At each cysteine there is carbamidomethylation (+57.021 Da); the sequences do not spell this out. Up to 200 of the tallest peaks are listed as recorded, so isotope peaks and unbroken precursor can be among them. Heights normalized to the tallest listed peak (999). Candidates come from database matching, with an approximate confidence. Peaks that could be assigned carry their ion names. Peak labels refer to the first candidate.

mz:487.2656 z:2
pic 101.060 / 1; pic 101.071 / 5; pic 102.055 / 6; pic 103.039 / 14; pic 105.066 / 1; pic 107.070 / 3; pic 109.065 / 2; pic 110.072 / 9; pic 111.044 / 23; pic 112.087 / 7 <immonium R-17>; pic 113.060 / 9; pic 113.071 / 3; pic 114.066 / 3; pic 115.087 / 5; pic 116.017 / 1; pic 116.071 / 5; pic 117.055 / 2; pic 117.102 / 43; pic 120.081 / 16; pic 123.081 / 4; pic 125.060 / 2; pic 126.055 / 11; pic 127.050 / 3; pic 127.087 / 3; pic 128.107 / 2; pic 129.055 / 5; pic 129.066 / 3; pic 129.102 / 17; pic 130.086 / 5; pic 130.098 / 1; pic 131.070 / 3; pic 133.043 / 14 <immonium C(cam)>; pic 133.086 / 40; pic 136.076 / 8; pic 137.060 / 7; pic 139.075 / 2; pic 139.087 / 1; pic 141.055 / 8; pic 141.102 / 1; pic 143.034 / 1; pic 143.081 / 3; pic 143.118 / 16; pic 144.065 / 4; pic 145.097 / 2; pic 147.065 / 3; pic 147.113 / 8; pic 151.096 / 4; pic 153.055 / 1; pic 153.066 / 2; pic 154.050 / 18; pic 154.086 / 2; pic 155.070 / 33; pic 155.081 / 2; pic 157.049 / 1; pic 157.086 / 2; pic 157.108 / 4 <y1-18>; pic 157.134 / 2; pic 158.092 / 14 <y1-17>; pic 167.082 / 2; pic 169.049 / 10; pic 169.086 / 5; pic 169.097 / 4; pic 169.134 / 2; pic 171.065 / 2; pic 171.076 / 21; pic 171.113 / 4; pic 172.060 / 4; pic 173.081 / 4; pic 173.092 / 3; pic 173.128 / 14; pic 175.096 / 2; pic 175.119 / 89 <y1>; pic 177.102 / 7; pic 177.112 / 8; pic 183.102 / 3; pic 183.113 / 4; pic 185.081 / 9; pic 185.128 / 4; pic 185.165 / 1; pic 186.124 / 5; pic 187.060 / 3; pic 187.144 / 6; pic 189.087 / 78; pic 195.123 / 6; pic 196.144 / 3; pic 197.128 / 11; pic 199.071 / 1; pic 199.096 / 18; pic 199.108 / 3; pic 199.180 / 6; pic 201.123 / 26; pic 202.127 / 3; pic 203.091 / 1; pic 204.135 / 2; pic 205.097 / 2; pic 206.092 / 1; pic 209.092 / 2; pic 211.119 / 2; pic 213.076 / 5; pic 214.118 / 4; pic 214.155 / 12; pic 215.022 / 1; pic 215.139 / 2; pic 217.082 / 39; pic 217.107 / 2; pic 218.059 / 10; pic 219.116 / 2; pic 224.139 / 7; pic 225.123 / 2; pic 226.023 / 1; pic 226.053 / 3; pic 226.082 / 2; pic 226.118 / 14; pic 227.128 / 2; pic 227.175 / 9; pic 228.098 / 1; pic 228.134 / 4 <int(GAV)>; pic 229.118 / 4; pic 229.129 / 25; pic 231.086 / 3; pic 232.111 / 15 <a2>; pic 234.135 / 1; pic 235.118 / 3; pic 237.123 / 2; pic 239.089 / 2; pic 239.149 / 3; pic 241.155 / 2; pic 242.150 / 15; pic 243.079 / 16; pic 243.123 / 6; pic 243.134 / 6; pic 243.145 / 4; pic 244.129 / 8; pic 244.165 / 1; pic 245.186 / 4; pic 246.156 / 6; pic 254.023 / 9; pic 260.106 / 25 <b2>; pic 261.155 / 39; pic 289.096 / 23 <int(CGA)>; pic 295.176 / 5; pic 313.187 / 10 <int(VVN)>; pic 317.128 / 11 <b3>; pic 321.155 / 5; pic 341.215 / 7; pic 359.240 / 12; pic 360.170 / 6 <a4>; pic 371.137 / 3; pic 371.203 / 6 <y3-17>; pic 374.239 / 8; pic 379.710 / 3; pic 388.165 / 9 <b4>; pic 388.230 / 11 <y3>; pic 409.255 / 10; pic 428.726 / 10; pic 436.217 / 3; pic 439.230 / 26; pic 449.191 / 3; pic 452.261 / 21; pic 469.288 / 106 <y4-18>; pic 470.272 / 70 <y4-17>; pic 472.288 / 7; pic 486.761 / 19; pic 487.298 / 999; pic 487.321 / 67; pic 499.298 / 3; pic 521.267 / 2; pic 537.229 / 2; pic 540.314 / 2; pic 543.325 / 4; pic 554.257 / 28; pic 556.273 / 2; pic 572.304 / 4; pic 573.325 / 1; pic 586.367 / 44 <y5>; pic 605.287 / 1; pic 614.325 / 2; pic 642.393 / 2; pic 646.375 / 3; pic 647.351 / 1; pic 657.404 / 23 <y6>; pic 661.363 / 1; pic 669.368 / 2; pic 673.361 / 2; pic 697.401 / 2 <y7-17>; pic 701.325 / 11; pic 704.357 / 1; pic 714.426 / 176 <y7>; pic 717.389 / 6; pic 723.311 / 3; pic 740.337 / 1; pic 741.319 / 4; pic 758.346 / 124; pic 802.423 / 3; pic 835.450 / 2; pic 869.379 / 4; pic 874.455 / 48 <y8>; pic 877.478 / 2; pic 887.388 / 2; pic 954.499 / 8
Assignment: VCGAVVNVR (prob. 0.99)
PTMs: only the fixed ones
Elemental formula: C40H72N14O12S
Precursor error: -0.9 ppm
Share of listed intensity explained: 23%
Bonds covered: 6 of 8
Species: Homo sapiens
Neutral mass: 972.517 Da
Termini: one end was not made by the enzyme
Order not shown by the fragments: N7-V8

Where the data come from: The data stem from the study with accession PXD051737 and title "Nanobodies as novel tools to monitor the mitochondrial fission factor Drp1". This one is from Homo sapiens. Sample details: strain: U2OS; material: cell lysate pull-down (bound fraction); extract: nanotrap immunoprecipitation. The digestion used trypsin. Analysis was carried out on Q Exactive HF. Fragment m/z values are singly charged equivalents where a charge could be assigned, and as recorded otherwise.